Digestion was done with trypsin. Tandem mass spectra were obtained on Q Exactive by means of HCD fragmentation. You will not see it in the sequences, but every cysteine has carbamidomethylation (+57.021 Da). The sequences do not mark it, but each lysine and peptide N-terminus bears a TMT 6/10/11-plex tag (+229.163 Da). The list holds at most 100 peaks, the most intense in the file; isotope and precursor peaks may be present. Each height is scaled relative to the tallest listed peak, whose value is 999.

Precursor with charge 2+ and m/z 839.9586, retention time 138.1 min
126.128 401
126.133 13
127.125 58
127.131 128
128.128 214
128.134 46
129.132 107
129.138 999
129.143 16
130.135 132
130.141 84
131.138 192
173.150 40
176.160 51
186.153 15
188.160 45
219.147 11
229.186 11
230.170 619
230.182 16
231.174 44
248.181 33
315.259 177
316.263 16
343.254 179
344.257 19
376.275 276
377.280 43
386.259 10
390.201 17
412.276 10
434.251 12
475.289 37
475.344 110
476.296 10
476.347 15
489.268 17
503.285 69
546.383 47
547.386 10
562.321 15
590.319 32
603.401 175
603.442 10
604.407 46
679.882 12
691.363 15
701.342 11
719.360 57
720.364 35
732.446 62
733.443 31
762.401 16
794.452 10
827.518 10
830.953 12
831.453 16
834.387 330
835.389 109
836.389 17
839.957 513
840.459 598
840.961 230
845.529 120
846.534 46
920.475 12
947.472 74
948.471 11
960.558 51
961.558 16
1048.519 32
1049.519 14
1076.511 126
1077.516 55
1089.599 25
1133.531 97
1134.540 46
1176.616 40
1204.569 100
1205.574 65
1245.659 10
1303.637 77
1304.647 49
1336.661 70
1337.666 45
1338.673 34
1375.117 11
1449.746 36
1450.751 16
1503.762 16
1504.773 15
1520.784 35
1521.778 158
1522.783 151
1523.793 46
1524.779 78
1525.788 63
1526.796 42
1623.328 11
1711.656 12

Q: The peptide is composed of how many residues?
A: Number of residues: 11.

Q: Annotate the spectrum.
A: tag reporter 126.128, tag reporter 126.133, tag reporter 127.125, tag reporter 127.131, tag reporter 128.128, tag reporter 128.134, tag reporter 129.132, tag reporter 129.138, tag reporter 129.143, tag reporter 130.135, tag reporter 130.141, tag reporter 131.138, intact tag 230.170, intact tag isotope 231.174, a1 315.259, a1 isotope 316.263, b1 343.254, b1 isotope 344.257, y1 376.275, y1 isotope 377.280, a2 475.289, y2 475.344, a2 isotope 476.296, y2 isotope 476.347, b2 503.285, y3 546.383, y3 isotope 547.386, a3 562.321, b3 590.319, y4 603.401, y4 isotope 604.407, a4 691.363, b4-H2O 701.342, b4 719.360, b4 isotope 720.364, y5 732.446, y5 isotope 733.443, y6-H2O 827.518, prec-H2O 2+ 830.953, prec-NH3 2+ 831.453, b5 834.387, b5 isotope 835.389, b5 2nd isotope 836.389, prec 2+ 839.957, prec 2+ isotope 840.459, prec 2+ 2nd isotope 840.961, y6 845.529, y6 isotope 846.534, b6 947.472, b6 isotope 948.471, y7 960.558, y7 isotope 961.558, a7 1048.519, a7 isotope 1049.519, b7 1076.511, b7 isotope 1077.516, y8 1089.599, b8 1133.531, b8 isotope 1134.540, b9 1204.569, b9 isotope 1205.574, b10 1303.637, b10 isotope 1304.647, y10 1336.661, y10 isotope 1337.666, y10 2nd isotope 1338.673

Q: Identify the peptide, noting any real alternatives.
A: ICSEDLEGAVK (prob. 99%)

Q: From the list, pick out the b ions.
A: b1, b2, b3, b4, b5, b6, b7, b8, b9 and b10.